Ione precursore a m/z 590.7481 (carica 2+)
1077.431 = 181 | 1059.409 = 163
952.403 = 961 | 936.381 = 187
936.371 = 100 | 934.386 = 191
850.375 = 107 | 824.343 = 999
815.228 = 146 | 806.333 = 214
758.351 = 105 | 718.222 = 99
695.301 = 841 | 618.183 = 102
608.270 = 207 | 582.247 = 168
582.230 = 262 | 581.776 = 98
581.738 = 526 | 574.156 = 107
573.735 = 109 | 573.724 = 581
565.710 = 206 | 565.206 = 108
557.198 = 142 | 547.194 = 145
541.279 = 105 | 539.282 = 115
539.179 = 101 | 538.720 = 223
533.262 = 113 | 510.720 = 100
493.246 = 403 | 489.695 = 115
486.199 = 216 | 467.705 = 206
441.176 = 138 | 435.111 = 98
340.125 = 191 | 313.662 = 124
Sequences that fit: {"NNQESDC(+57.02)VSK": 0.99}
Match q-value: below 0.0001
From protein: Glycerol-3-phosphate phosphatase (PGP, A6NDG6)
Taxon: Homo sapiens
Precursor neutral mass: 1179.482 Da
Residues whose order the peaks leave open: C7-K10
Assignments:
ion	m/z
y4+	493.246
y5+	608.270
y6+	695.301
y7+	824.343
y8+	952.403
b4+	486.199
y7-H2O+	806.333
y8-H2O+	934.386
y8-H2O++	467.705
b3-NH3+	340.125
parent-H2O++	581.738
parent-NH3++	582.230

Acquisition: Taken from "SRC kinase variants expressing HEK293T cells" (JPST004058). The sample originates from Homo sapiens. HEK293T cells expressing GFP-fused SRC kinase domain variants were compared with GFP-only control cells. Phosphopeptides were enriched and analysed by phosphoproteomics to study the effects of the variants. Recorded for this sample: strain: HEK293T; material: cell lysate; extract: TiO2 phosphopeptide enrichment. The protease here was trypsin.